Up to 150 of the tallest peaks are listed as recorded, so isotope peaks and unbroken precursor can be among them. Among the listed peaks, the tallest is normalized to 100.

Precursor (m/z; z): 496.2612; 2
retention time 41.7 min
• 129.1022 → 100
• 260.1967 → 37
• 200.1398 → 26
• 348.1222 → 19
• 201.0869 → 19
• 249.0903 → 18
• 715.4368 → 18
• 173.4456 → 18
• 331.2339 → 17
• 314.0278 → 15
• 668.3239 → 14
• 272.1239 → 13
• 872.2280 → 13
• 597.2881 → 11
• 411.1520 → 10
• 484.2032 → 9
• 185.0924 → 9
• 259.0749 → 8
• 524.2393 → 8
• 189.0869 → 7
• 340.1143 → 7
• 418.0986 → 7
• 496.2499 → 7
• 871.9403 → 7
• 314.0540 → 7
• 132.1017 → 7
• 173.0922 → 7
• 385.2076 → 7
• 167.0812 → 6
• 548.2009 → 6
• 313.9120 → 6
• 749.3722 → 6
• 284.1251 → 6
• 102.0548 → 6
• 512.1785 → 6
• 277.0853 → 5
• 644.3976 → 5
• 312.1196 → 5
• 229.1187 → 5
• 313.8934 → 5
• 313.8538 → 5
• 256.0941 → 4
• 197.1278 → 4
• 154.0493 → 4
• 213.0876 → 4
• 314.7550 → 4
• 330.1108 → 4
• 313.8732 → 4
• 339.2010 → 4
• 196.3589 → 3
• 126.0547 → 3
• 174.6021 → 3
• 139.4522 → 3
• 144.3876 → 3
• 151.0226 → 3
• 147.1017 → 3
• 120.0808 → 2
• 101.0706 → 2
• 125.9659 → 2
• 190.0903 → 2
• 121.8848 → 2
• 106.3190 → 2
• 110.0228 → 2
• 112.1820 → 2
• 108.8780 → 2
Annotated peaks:
| m/z | ion |
|---|---|
| 132.1017 | y1 +L |
| 260.1967 | y2 +K |
| 331.2339 | y3 +A |
| 644.3976 | y6 +EAL |
| 715.4368 | y7 +A |
| 277.0853 | b2 +M(ox)E |
| 348.1222 | b3 +A |
| 548.2009 | b5 +EA |
| 213.0876 | b2-CH4SO |
| 259.0749 | b2-H2O |
| 284.1251 | b3-CH4SO |
| 330.1108 | b3-H2O |
| 484.2032 | b5-CH4SO |
| 597.2881 | b6-CH4SO |
| 668.3239 | b7-CH4SO |
| 249.0903 | a2 |
| 272.1239 | internal AEA |
| 385.2076 | internal AEAL |
| 102.0548 | Imm-E |
Candidate: M(ox)EAEALAKL
Probability: 99%
Could also be: none in contention
Mass error: +2.3 ppm | Bonds covered: 6 of 8 | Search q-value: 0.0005 | Protein: Phosphatidylinositol 4-phosphate 3-kinase C2 domain-containing subunit alpha (PIK3C2A, O00443) | Residues: 34-42 | Organism: Homo sapiens | Measured neutral mass: 990.508 Da

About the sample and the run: Source organism: Homo sapiens. HLA class I immunopeptidome of a patient-derived epithelioid mesothelioma cell line, explored to find candidate tumor antigens (cancer testis antigens, endogenous retrovirus-derived and modified peptides) for vaccines. HLA-I peptides were immunoprecipitated from one cell line and fractionated into 10 pooled RP-HPLC fractions, each analysed by LC-MS/MS. Sample preparation did not include digestion with a protease. Acquired on Orbitrap Fusion.